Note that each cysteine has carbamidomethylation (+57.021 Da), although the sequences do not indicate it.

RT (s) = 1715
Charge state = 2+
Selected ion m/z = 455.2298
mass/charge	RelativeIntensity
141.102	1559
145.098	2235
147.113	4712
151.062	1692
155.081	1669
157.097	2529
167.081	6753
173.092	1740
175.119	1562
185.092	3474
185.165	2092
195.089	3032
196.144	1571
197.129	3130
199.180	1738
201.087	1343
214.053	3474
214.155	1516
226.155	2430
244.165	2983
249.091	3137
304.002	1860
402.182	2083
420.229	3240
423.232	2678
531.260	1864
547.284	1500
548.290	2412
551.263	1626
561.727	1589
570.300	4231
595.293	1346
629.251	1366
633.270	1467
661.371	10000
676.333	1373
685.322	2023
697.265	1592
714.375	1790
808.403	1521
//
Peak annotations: 147.113 -> y1+ +K | 420.229 -> y3+ +CL | 548.290 -> y4+ +Q | 661.371 -> y5+ +L | 808.403 -> y6+ +M(ox) | 249.091 -> b2+ +TM(ox) | 531.260 -> y4-NH3+ | 185.092 -> b2-CH4SO+ | 423.232 -> precursor-CH4SO++ | 402.182 -> internal LQC
Rank 1: TM(ox)LQCLK, secure, 99%
PTMs: oxidation on M2; Formula: C37H68N10O12S2; Mass error: -1.0 ppm; Explained intensity: 35%; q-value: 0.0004; Source protein: Golgi apparatus protein 1 (GLG1, A0AAA9SE43); Position in protein: 933-939

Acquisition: The origin of the sample is Bos taurus. Digested with trypsin. The mass spectrometer used was Q Exactive, with HCD as the fragmentation method.